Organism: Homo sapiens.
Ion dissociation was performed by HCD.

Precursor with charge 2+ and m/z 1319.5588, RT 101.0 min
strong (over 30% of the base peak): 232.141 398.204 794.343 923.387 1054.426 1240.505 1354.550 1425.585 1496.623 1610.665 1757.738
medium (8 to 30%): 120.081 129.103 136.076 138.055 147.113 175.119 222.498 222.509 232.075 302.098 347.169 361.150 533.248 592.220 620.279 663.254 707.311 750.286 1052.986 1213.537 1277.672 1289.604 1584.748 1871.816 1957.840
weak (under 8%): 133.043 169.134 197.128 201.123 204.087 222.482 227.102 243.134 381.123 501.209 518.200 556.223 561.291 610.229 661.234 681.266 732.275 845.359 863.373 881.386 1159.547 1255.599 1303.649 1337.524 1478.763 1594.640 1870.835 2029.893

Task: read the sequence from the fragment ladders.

Since the precursor at m/z 1319.5588 has charge 2+, its neutral mass is 2637.103 Da.

y ions: C-terminus first, starting mass water plus a proton (19.018):
y1 175.119: +156.101 = R
y2 232.141: +57.022 = G
y3 347.169: +115.028 = D
y4 533.248: +186.079 = W
y5 620.279: +87.031 = S
y6 707.311: +87.032 = S
y7 794.343: +87.032 = S
y8 923.387: +129.044 = E
y9 1054.426: +131.039 = M
y10 1240.505: +186.079 = W
y11 1354.550: +114.045 = N
y12 1425.585: +71.035 = A
y13 1496.623: +71.038 = A
y14 1610.665: +114.042 = N
y15 1757.738: +147.073 = F
y17 1957.840: +200.102 = possibly L/I + S, or T + V (order not shown)
Remaining mass between the last y ion and MH+: 680.27 = a gap, not read here

b ladder, read from the N-terminal end, beginning with a proton (1.007):
b2 232.075: +231.068 = possibly A + C(+57.02) (order not shown)
b ion 610.229: +378.154 = a gap, not read here
b ion 681.266: +71.037 = A
b ion 881.386: +200.120 = possibly L/I + S, or T + V (order not shown)
b ion 1213.537: +332.151 = a gap, not read here

These singly charged ions give only part of the sequence: <231.068><378.154>A<200.120>FNAANWMESSSWDGR.

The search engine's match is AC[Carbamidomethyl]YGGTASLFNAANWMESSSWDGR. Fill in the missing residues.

231.068 Da is AC[Carbamidomethyl], whose residues add up to 231.068.
378.154 Da is YGGT, whose residues add up to 378.154.
200.120 Da is SL, whose residues add up to 200.116.
Calculated mass 2637.101 Da; observed 2637.103 Da.

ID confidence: confident
Assignments:
* 175.119 = y1+
* 232.141 = y2+
* 347.169 = y3+
* 533.248 = y4+
* 620.279 = y5+
* 707.311 = y6+
* 794.343 = y7+
* 923.387 = y8+
* 1054.426 = y9+
* 1240.505 = y10+
* 1354.550 = y11+
* 1425.585 = y12+
* 1496.623 = y13+
* 1610.665 = y14+
* 1757.738 = y15+
* 1957.840 = y17+
* 232.075 = b2+
* 610.229 = b6+
* 681.266 = b7+
* 881.386 = b9+
* 1213.537 = b12+
* 1337.524 = y11-NH3+
* 592.220 = b6-H2O+
* 663.254 = b7-H2O+
* 750.286 = b8-H2O+
* 863.373 = b9-H2O+
* 201.123 = int(SL)
* 361.150 = int(SSW)
* 381.123 = int(C[Carbamidomethyl]YG)
* 120.081 = immonium F
* 133.043 = immonium C(cam)
* 136.076 = immonium Y